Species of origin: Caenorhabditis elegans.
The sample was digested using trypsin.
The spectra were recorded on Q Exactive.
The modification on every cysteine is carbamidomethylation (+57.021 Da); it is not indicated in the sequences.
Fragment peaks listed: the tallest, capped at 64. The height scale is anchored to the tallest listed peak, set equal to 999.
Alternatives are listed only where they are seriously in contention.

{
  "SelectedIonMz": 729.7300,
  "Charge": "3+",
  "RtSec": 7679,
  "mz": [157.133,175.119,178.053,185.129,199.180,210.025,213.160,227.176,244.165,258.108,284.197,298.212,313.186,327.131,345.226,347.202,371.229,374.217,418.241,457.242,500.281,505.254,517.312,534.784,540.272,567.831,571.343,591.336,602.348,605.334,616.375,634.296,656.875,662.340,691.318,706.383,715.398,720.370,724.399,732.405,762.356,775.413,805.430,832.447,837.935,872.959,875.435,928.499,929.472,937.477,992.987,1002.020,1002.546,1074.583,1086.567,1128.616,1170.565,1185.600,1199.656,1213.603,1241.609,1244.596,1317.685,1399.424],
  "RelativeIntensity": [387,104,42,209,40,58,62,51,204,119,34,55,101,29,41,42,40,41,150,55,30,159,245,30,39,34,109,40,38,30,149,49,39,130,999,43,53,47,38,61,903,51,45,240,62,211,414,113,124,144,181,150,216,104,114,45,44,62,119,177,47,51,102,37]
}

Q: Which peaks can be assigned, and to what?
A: {"y6+": 691.318, "y7+": 762.356, "y8+": 875.435, "a2+": 157.133, "b2+": 185.129, "a3+": 244.165, "y11-NH3+": 1213.603, "y4+": 505.254, "y19++": 1002.020, "int AGE": 258.108, "b12+": 1199.656, "b11+": 1086.567, "y1+": 175.119, "y12+": 1317.685, "int LLA": 298.212, "b5+": 457.242, "int LL": 227.176, "y5+": 634.296, "y3+": 345.226, "b12-H2O++": 591.336, "int LL-CO": 199.180, "b13++": 656.875, "b8-H2O+": 724.399, "b11-H2O++": 534.784}

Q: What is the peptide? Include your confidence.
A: ALSNAATLKSELLLAGECLGR
Match confidence: secure